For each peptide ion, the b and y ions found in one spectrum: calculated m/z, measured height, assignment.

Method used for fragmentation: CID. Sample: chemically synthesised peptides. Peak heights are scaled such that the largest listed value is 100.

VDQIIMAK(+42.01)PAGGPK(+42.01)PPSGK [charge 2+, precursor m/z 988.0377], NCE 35
388.219|1 y4
456.245|2 b4
485.272|21 y5
569.329|4 b5
655.377|1 y6
700.370|4 b6
752.430|4 y7
760.419|1 y15++
771.407|8 b7
809.452|5 y8
866.473|8 y9
880.990|12 y17++
914.985|2 b18++
937.510|1 y10
941.512|57 b8
1034.563|100 y11
1109.602|3 b10
1166.624|3 b11
1204.668|19 y12
1223.645|3 b12
1275.706|10 y13
1406.746|13 y14
1490.804|31 b14
1519.830|2 y15
1587.856|1 b15
1771.941|1 b17

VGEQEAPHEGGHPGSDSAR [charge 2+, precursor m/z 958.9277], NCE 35
333.188|14 y3
414.198|1 b4
448.215|1 y4
517.731|1 b10++
535.247|2 y5
543.241|3 b5
592.269|3 y6
603.766|4 y12++
614.278|5 b6
652.292|5 y13++
687.811|4 y14++
689.321|100 y7
752.332|2 y15++
816.362|5 y16++
826.380|9 y8
848.390|9 b8
871.872|2 b18++
880.883|6 y17++
883.402|6 y9
909.393|8 y18++
940.423|47 y10
977.432|16 b9
1034.454|5 b10
1069.466|15 y11
1091.475|7 b11
1206.525|3 y12
1228.534|64 b12
1303.577|78 y13
1325.587|1 b13
1374.615|19 y14
1382.608|2 b14
1503.657|2 y15
1584.667|18 b16
1742.736|3 b18
1760.758|2 y17

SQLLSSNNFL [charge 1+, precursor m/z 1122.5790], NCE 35
329.182|3 b3
442.266|6 b4
507.256|1 y4
529.298|7 b5
594.288|7 y5
616.330|2 b6
681.320|29 y6
730.373|5 b7
794.404|20 y7
844.416|21 b8
907.488|23 y8
991.484|100 b9

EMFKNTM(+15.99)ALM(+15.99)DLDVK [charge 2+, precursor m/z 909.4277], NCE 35
361.208|6 y3
474.292|44 y4
589.319|25 y5
615.272|12 b10++
650.297|12 b5
672.785|12 b11++
705.852|31 y12++
736.355|25 y6
751.344|12 b6
779.386|62 y13++
786.841|19 b13++
836.375|50 b14++
844.906|38 y14++
849.439|31 y7
898.380|19 b7
920.476|19 y8
969.417|6 b8
1067.511|12 y9
1082.501|19 b9
1168.559|31 y10
1229.536|6 b10
1282.602|56 y11
1344.563|44 b11
1410.697|12 y12
1457.647|12 b12
1572.674|100 b13
1671.743|12 b14

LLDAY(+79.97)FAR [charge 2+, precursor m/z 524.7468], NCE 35
175.119|1 y1
227.175|20 b2
246.156|2 y2
342.202|10 b3
393.224|5 y3
411.663|9 y6++
413.239|5 b4
468.205|7 y7++
636.254|12 y4
656.269|3 b5
707.291|17 y5
803.338|1 b6
822.318|100 y6
874.375|2 b7
935.402|3 y7

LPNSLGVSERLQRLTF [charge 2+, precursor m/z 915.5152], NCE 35
412.219|11 b4
525.303|7 b5
536.319|14 y4
582.325|7 b6
624.857|7 y10++
647.859|7 b12++
653.367|25 y11++
664.378|21 y5
681.393|7 b7
709.909|21 y12++
725.910|82 b13++
753.425|50 y13++
768.425|32 b8
777.462|32 y6
782.452|11 b14++
810.447|100 y14++
832.976|82 b15++
858.973|64 y15++
897.468|82 b9
933.563|61 y7
1053.569|25 b10
1062.605|4 y8
1149.637|14 y9
1166.653|7 b11
1248.706|4 y10
1294.711|18 b12
1305.727|14 y11